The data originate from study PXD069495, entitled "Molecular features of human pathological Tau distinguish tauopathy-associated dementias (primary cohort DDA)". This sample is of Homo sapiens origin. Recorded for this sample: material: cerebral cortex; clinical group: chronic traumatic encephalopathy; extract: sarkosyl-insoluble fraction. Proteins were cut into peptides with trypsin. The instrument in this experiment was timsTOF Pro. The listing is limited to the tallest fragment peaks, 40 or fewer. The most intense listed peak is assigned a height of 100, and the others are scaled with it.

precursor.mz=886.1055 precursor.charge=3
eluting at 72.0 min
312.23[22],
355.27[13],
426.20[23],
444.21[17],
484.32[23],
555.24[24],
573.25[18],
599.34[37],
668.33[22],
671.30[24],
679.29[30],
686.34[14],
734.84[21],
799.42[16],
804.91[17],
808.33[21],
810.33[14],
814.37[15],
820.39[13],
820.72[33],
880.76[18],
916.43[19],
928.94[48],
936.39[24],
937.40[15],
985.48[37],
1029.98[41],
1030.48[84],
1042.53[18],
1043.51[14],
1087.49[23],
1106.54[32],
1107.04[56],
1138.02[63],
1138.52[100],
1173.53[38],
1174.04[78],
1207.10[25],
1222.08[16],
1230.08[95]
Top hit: VVLATDPDADRLAAAELQENGC(pam)WK, 0.50
Peak assignments:
312.23[22] b3,
355.27[13] n/a,
426.20[23] n/a,
444.21[17] n/a,
484.32[23] b5,
555.24[24] n/a,
573.25[18] n/a,
599.34[37] b6,
668.33[22] n/a,
671.30[24] n/a,
679.29[30] n/a,
686.34[14] n/a,
734.84[21] n/a,
799.42[16] n/a,
804.91[17] b16++,
808.33[21] n/a,
810.33[14] n/a,
814.37[15] n/a,
820.39[13] n/a,
820.72[33] n/a,
880.76[18] n/a,
916.43[19] n/a,
928.94[48] n/a,
936.39[24] n/a,
937.40[15] n/a,
985.48[37] n/a,
1029.98[41] n/a,
1030.48[84] y8-H2O,
1042.53[18] n/a,
1043.51[14] n/a,
1087.49[23] n/a,
1106.54[32] n/a,
1107.04[56] n/a,
1138.02[63] n/a,
1138.52[100] n/a,
1173.53[38] n/a,
1174.04[78] n/a,
1207.10[25] n/a,
1222.08[16] n/a,
1230.08[95] n/a